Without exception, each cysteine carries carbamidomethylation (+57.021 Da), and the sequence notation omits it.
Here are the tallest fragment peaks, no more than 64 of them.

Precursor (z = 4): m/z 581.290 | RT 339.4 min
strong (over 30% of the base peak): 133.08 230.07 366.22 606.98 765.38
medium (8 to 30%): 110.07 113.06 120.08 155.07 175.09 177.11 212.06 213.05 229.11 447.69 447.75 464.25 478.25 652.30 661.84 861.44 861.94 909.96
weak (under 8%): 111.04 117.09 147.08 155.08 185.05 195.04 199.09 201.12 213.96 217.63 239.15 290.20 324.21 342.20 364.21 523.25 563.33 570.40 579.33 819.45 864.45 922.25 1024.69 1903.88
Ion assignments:
523.25	y5
652.30	y6
765.38	y7
864.45	y8
661.84	y12²⁺
861.44	y17²⁺
909.96	y18²⁺
606.98	y18³⁺
230.07	b2
212.06	b2-H2O
213.05	b2-NH3
342.20	internal VLE
110.07	imm. H
120.08	imm. F
861.94	y17²⁺ M+1
Shortlist: {"DNVSSPGGATIHALHVLESGGFR isolated at M+1": "90%"}
Mods: none
Chemical formula: C100H157N31O33
Share of listed intensity explained: 47%
Organism: Homo sapiens
Residues whose order the peaks leave open: D1-N2, V3-S5, G7-I11, H12-H15, S19-R23

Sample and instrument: The sample comes from Homo sapiens. enzyme=trypsin. MS2 fragmentation method: HCD.